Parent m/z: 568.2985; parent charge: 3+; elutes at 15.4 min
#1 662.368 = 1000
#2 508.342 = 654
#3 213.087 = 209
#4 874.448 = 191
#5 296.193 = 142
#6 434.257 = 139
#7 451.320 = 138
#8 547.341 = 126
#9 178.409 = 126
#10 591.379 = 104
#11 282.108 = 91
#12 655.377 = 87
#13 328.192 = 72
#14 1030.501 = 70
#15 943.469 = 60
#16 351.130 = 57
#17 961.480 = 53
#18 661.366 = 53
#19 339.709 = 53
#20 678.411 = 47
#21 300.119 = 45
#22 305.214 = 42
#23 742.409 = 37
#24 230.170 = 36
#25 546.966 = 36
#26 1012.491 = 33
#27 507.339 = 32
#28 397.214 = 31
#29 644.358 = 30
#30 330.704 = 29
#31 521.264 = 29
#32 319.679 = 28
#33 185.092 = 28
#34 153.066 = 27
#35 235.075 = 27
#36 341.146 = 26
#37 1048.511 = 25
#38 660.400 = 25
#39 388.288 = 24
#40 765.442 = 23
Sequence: [+304.2071]-ELDPDSSM[+15.9949]GK[+304.2071], probability 0.99
Formula: C59[13C]14H121N13[15N]4O26S; Monoisotopic mass: 1701.8740 Da; Precursor error: -0.2 ppm; Intensity explained: 86%; Bond coverage: 8 of 9; Order not shown by the fragments: P4-D5
Peak labels: 185.092 is int(DP-CO); 213.087 is int(DP); 235.075 is int(SM[+15.9949]); 282.108 is int(PDS-H2O); 296.193 is y3-CH4SO++; 300.119 is int(PDS); 305.214 is cleaved tag; 319.679 is y3-NH3++; 328.192 is y3++; 434.257 is b1; 451.320 is y1; 508.342 is y2; 521.264 is y7++; 546.966 is p-CH4SO+++; 547.341 is b2; 591.379 is y3-CH4SO; 644.358 is b3-H2O; 655.377 is y3; 662.368 is b3; 678.411 is y4-CH4SO; 742.409 is y4; 765.442 is y5-CH4SO; 874.448 is b5; 943.469 is b6-H2O; 961.480 is b6; 1030.501 is b7-H2O; 1048.511 is b7

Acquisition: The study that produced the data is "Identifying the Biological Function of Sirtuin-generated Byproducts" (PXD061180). organism=Homo sapiens. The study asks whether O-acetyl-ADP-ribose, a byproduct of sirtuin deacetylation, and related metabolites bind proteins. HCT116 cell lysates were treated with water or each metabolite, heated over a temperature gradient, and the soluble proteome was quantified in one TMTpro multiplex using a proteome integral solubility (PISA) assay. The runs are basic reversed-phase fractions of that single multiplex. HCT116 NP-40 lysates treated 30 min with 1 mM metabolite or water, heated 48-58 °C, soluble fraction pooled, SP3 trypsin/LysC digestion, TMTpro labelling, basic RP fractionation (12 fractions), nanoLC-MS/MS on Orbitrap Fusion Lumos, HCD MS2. The protease used was trypsin. Setup: Orbitrap Fusion Lumos, HCD.